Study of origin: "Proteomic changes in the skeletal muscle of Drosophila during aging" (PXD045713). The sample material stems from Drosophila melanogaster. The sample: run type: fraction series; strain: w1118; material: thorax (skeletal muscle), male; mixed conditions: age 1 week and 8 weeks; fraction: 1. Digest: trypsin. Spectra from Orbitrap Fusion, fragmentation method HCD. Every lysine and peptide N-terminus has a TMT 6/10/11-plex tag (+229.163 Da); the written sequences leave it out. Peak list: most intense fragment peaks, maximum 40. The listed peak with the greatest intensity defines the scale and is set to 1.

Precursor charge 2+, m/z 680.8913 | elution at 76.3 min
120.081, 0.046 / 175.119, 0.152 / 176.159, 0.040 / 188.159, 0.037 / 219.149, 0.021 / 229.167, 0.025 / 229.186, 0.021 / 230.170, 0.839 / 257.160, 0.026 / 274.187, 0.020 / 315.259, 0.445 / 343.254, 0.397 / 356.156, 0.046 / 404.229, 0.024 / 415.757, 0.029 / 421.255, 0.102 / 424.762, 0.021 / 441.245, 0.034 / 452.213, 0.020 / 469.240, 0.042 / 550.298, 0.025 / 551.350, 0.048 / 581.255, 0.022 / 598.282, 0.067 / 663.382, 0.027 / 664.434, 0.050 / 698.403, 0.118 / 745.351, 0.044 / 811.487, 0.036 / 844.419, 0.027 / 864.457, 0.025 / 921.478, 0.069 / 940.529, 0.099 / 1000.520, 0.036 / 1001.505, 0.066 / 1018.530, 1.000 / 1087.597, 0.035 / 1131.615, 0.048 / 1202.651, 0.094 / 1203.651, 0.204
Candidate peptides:
#1 IPGSNLEFVR	0.99
PTMs: only the fixed ones; Calculated mass: 1359.7713 Da; Error: -2.4 ppm; Intensity explained: 83%; Protein's organism: Drosophila melanogaster; Measured neutral mass: 1359.768 Da
Peak assignments:
1018.530  y9
230.170  cleaved tag
315.259  a1
343.254  b1
175.119  y1
698.403  b5
421.255  y3
940.529  b7
921.478  y8
598.282  int(PGSNLE)
1001.505  y9-NH3
120.081  Imm-F
356.156  int(PGSN)
469.240  int(PGSNL)
1000.520  y9-H2O
811.487  b6
1087.597  b8
663.382  y5
257.160  y2-NH3
550.298  y4
864.457  y7
404.229  y3-NH3
274.187  y2